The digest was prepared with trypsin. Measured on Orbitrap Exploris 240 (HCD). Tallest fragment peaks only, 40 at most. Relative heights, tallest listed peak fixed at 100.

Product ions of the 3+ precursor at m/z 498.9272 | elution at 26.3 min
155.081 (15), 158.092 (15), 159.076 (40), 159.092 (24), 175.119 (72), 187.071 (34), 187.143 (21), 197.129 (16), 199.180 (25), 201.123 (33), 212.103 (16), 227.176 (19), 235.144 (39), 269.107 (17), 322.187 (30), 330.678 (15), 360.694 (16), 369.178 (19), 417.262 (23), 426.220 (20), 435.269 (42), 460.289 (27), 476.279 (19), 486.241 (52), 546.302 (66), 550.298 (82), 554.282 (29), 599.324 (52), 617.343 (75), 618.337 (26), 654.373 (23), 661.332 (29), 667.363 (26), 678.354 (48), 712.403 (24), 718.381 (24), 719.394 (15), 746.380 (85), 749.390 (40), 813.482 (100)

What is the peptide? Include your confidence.
RLFEAEAQDLFR, 0.99

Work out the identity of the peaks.
m/z 158.092: y1-17
m/z 175.119: y1
m/z 322.187: y2
m/z 330.678: y5-18^2
m/z 417.262: b3
m/z 435.269: y3
m/z 546.302: b4
m/z 550.298: y4
m/z 599.324: b5-18
m/z 617.343: b5
m/z 661.332: y5-17
m/z 678.354: y5
m/z 746.380: b6
m/z 749.390: y6

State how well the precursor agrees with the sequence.
The calculated value is m/z 498.9282, and the resulting error is -1.9 ppm.

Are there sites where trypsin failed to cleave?
1 in total, after R1.